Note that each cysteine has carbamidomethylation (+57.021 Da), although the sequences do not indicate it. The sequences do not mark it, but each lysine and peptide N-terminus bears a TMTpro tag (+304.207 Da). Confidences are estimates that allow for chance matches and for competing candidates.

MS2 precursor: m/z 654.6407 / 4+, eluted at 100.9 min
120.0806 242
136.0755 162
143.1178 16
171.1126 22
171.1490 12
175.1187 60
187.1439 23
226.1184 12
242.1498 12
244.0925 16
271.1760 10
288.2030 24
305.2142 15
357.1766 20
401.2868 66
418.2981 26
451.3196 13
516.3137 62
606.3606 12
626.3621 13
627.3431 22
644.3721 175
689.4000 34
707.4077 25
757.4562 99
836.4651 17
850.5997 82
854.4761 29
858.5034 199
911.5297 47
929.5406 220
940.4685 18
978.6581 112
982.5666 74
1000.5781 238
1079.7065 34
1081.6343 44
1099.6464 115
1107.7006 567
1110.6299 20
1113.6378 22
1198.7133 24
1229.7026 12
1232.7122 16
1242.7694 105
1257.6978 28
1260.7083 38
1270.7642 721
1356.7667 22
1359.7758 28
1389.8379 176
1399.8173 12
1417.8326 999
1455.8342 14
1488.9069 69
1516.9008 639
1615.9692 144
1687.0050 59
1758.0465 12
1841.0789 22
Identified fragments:
- 175.1187: y1
- 288.2030: y2
- 401.2868: y3
- 516.3137: y4
- 644.3721: y5
- 757.4562: y6
- 858.5034: y7
- 929.5406: y8
- 1000.5781: y9
- 1099.6464: y10
- 1198.7133: y11
- 418.2981: b1
- 850.5997: b2
- 978.6581: b3
- 1107.7006: b4
- 1270.7642: b5
- 1417.8326: b6
- 1516.9008: b7
- 1615.9692: b8
- 1687.0050: b9
- 1758.0465: b10
- 271.1760: y2-NH3
- 626.3621: y5-H2O
- 627.3431: y5-NH3
- 911.5297: y8-H2O
- 982.5666: y9-H2O
- 1081.6343: y10-H2O
- 1399.8173: b6-H2O
- 1841.0789: b11-H2O
- 1079.7065: a4
- 1242.7694: a5
- 1389.8379: a6
- 1488.9069: a7
- 143.1178: internal-VA-CO
- 171.1126: internal-VA
- 242.1498: internal-LQ
- 244.0925: internal-QD
- 357.1766: internal-LQD
- 120.0806: imm(F)
- 136.0755: imm(Y)
- 305.2142: intact tag
Suggested sequence: LKQEYFVVAATLQDIIR, very strong
Mods: only the fixed ones
Calculated monoisotopic mass: 2614.5344 Da
Matched intensity: 94%
Bond coverage: 16 of 16
Measured neutral mass: 2614.534 Da

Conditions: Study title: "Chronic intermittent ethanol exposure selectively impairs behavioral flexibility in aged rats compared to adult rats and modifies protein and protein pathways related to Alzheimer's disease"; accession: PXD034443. The sample comes from Rattus norvegicus. Digestion of the proteins employed trypsin. Data acquired on Q Exactive HF.